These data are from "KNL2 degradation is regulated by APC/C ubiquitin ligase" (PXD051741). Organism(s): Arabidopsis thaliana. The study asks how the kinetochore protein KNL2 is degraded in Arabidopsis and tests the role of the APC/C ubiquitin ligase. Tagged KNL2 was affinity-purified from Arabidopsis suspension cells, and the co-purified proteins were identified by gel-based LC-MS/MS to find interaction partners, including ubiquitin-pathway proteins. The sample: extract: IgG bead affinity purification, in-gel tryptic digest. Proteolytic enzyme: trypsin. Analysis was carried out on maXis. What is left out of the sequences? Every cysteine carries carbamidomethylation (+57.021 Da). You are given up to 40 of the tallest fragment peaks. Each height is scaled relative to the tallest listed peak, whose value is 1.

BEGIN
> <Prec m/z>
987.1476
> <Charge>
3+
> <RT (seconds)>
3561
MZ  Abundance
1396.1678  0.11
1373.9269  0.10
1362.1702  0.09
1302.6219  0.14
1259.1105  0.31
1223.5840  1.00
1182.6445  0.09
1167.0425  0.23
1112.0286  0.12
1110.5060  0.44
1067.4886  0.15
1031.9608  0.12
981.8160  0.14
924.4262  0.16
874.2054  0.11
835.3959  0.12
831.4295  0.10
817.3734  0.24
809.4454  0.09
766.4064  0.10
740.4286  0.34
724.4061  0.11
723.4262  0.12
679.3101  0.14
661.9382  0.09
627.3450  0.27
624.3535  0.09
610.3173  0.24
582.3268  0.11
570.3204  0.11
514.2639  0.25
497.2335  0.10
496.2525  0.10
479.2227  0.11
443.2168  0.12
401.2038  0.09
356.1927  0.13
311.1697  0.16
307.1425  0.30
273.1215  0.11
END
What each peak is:
307.1425,y(2)
356.1927,b(4)
479.2227,y(8)-NH3^2+
496.2525,b(6)-H2O
497.2335,b(6)-NH3
514.2639,b(6)
610.3173,b(7)-NH3
627.3450,b(7)
740.4286,b(8)
809.4454,b(9)-H2O
817.3734,y(13)^2+
924.4262,y(15)^2+
1110.5060,y(19)^2+
1167.0425,y(20)^2+
1223.5840,y(21)^2+
1259.1105,y(22)^2+
1302.6219,y(23)^2+
Matches:
1. GLANSALISAVDDVLWDMNRPLEGDCK | 0.90
Modified residues: only the fixed ones
Elemental formula: C126H203N35O43S2
Error: -0.2 ppm
Explained intensity: 63%
Precursor neutral mass: 2958.421 Da
Residues whose order the peaks leave open: G1-N4, S9-D12, D13-V14, L15-D25, C26-K27